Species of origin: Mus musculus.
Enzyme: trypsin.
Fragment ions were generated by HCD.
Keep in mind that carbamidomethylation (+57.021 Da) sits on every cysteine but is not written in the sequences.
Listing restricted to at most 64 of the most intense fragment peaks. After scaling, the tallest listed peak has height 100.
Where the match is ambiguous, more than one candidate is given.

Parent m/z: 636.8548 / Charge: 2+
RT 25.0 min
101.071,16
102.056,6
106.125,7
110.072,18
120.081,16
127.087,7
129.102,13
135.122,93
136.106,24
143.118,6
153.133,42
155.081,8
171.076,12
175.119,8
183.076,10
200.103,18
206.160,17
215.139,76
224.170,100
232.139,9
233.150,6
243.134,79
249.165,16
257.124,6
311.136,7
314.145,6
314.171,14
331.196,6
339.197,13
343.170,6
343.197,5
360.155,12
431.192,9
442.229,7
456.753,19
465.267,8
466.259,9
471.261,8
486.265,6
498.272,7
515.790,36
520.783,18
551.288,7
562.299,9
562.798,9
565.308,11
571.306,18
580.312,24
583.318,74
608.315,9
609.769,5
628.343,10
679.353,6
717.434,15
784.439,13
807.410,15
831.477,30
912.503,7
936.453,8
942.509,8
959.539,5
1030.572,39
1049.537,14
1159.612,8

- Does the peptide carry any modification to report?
  Yes, specifically a heavy SILAC label on K6 and a heavy SILAC label on K11.

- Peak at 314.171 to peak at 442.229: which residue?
  A difference of 128.058 is observed; it matches glutamine (Q), residue mass 128.059.

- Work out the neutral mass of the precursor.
  1271.695 Da, i.e. (m/z − 1.00728) × 2.

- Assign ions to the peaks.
  101.071: imm(Q); 102.056: imm(E); 120.081: imm(F); 135.122: y1-H2O; 136.106: y1-NH3; 153.133: y1; 200.103: int. AQ; 206.160: y2-H2O; 215.139: a2; 224.170: y2; 243.134: b2; 249.165: int. NK[+6.0201]; 314.145: int. AQN; 314.171: b3; 339.197: y3; 360.155: int. PFD; 431.192: int. PFDA; 442.229: b4; 471.261: y8-H2O 2+; 486.265: y4; 515.790: y9 2+; 565.308: y5-H2O; 571.306: y10-H2O 2+; 580.312: y10 2+; 583.318: y5; 628.343: parent-NH3 2+; 717.434: y6; 831.477: y7; 942.509: y8-NH3; 959.539: y8; 1030.572: y9; 1049.537: b9; 1159.612: y10

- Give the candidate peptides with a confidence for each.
  IEAQNK[+6.0201]PFDAK[+6.0201]
Confidence in the match: almost certain, 99%
Other possibilities: n/a

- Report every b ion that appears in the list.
  b2, b3, b4 and b9.